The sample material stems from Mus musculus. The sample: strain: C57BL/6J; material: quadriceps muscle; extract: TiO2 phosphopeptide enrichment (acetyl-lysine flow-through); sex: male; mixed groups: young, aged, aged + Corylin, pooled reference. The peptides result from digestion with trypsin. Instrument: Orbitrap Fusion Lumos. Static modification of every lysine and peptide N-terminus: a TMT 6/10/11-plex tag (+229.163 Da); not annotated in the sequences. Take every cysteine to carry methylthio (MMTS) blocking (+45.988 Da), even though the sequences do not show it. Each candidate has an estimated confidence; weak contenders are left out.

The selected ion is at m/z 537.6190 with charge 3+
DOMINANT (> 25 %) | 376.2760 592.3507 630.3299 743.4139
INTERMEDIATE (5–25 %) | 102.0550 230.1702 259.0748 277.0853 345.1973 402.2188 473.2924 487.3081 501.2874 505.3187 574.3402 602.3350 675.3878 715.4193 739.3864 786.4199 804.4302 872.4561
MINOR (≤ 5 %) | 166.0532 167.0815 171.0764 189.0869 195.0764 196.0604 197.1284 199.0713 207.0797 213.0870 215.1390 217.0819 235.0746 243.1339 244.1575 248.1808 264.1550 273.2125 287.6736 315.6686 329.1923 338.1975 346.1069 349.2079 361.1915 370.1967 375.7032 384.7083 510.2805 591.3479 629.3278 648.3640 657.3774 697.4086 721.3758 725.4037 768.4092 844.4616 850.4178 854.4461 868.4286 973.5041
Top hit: N[Deamidated]GVEIEM[Oxidation]SEK - very strong
PTMs: deamidation on N1 and oxidation on M7
Chemical formula: C62[13C]8H117N13[15N]2O25S
Calculated monoisotopic mass: 1609.8275 Da
Precursor error: +4.8 ppm
Matched intensity: 89%
Cleavages seen: 9 of 9
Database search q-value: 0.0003
Protein's organism: Mus musculus
Order not shown by the fragments: none
Assignments: 376.2760: y1 | 505.3187: y2 | 592.3507: y3 | 739.3864: y4 | 370.1967: y4++ | 868.4286: y5 | 345.1973: b1 | 402.2188: b2 | 501.2874: b3 | 630.3299: b4 | 743.4139: b5 | 872.4561: b6 | 487.3081: y2-H2O | 244.1575: y2-H2O++ | 574.3402: y3-H2O | 287.6736: y3-H2O++ | 675.3878: y4-CH4SO | 721.3758: y4-H2O | 338.1975: y4-CH4SO++ | 361.1915: y4-H2O++ | 804.4302: y5-CH4SO | 850.4178: y5-H2O | 725.4037: b5-H2O | 854.4461: b6-H2O | 473.2924: a3 | 602.3350: a4 | 715.4193: a5 | 844.4616: a6 | 189.0869: int SE-CO | 199.0713: int SE-H2O | 207.0797: int M[Oxidation]S-CO | 215.1390: int EI-CO | 217.0819: int SE | 235.0746: int M[Oxidation]S | 243.1339: int EI | 259.0748: int EM[Oxidation]-H2O | 277.0853: int EM[Oxidation] | 102.0550: E immonium | 230.1702: cleaved tag